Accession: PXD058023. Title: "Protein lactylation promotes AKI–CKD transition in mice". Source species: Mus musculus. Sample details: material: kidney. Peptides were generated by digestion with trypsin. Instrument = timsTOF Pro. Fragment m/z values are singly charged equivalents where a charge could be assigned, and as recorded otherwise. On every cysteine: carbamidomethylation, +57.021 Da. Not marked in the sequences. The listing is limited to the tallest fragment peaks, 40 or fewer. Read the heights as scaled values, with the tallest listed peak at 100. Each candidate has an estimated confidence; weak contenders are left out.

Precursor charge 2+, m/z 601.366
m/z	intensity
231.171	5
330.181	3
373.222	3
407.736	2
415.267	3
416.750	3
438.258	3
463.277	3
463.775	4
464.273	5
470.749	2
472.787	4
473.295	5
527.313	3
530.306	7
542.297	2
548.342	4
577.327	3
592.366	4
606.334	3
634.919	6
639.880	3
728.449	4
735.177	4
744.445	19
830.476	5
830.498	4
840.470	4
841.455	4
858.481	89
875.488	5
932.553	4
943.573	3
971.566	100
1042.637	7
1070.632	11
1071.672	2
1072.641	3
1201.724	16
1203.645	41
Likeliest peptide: RPLYK(hib)NIVL, probability 0.90
Formula: C57H96N14O14; Calculated monoisotopic mass: 1200.7230 Da; Intensity explained: 67%; Protein match: Actin-related protein 3 (Actr3, Q99JY9); Precursor neutral mass: 1200.717 Da; Order taken from the database: R1-Y4
Interpreted peaks:
231.171 y2
527.313 b8-NH3++
530.306 b4
592.366 precursor-H2O++
744.445 b5
840.470 b6-H2O
841.455 b6-NH3
858.481 b6
943.573 a7
971.566 b7
1042.637 a8
1070.632 b8
1201.724 precursor